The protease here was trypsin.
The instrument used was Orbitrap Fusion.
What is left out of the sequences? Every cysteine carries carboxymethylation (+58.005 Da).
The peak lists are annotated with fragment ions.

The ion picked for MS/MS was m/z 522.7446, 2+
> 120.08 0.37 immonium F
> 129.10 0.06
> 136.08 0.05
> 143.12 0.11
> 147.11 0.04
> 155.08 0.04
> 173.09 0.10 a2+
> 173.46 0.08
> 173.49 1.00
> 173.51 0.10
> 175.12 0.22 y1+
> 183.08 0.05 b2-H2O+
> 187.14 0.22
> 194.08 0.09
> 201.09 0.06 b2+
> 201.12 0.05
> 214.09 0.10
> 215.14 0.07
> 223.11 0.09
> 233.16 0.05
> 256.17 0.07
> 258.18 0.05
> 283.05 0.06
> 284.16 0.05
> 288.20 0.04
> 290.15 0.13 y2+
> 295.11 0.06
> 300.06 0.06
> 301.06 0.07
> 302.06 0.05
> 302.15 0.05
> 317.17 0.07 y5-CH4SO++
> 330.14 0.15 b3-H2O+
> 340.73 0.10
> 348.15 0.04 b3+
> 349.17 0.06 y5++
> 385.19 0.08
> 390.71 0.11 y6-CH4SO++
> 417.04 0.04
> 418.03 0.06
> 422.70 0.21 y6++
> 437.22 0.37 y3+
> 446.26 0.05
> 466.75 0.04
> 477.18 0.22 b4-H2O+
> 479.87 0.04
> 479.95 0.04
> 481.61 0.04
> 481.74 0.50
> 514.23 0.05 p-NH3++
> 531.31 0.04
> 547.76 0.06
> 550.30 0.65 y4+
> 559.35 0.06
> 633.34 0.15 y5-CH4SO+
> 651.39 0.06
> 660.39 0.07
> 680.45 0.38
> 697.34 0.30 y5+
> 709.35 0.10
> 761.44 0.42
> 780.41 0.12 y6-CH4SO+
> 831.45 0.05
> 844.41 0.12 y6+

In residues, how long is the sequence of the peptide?
Number of residues: 8.

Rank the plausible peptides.
EAFM[+15.9949]LFDR (99%)